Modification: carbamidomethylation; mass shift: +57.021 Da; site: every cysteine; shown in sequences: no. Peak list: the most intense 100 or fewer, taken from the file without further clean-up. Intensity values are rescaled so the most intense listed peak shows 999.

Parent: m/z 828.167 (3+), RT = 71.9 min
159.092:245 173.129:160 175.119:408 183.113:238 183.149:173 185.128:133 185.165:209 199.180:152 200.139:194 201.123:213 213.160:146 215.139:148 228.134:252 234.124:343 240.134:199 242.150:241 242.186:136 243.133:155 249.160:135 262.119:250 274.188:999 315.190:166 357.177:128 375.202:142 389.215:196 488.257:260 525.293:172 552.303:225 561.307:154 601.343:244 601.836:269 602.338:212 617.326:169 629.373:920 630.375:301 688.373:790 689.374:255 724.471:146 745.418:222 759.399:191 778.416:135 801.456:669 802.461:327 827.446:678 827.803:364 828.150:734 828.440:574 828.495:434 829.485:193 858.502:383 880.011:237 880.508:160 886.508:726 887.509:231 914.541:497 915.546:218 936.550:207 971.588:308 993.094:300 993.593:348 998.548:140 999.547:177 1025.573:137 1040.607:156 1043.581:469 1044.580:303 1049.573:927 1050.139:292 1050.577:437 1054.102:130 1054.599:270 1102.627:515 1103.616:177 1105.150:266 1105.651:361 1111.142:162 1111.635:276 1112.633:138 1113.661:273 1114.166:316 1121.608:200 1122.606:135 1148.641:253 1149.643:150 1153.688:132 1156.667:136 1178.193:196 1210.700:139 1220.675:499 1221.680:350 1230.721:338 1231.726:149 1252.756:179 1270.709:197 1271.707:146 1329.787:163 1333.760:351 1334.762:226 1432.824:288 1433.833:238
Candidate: KQQILLSTQLVKMILKIDDVR (99%)
Modified residues: none
Share of listed intensity explained: 25%
Cleavages seen: 15 of 20
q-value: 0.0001
Measured neutral mass: 2481.479 Da
Fragment matches:
* 274.188 = y(2)
* 1102.627 = y(9)
* 175.119 = y(1)
* 858.502 = y(7)
* 1105.651 = b(19)^2 iso1
* 993.593 = y(17)^2 iso1
* 1230.721 = y(10)
* 1114.166 = y(19)^2 iso1
* 971.588 = y(8)
* 993.094 = y(17)^2
* 1113.661 = y(19)^2
* 1105.150 = b(19)^2
* 880.011 = y(15)^2
* 745.418 = y(6)
* 936.550 = y(16)^2
* 240.134 = b(2)-NH3
* 389.215 = y(3)
* 1252.756 = b(11)
* 617.326 = y(5)
* 1329.787 = y(11)
* 880.508 = y(15)^2 iso1
* 1040.607 = b(9)
* 1231.726 = y(10) iso1
* 724.471 = b(6)
* 1153.688 = b(10)
Likely interfering peptide: IAKIENLDTLVNLEILSLQANR (3+, m/z 827.47): b(2) 185.128, y(4) 488.257, y(5) 601.343, y(6) 688.373, y(7) 801.456, y(8) 914.541, b(9) 998.548, y(9) 1043.581, b(10) 1111.635, y(10) 1156.667, b(11) 1210.700, y(11) 1270.709

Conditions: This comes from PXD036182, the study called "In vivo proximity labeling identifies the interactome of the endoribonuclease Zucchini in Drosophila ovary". Taxonomy: Drosophila melanogaster. Ovaries lysed in SDS, acetone precipitated, urea denatured, reduced, alkylated, trypsin digested; biotinylated peptides enriched on streptavidin beads and eluted with acetonitrile/TFA; label-free LC-MS/MS on Orbitrap Eclipse. Sample conditions: material: ovary; genotype: transgenic Zucchini-TurboID; treatment: bait: Zucchini-TurboID; extract: streptavidin-enriched biotinylated peptides. Peptides were generated by digestion with trypsin. Instrument: Orbitrap Eclipse; fragmentation: HCD.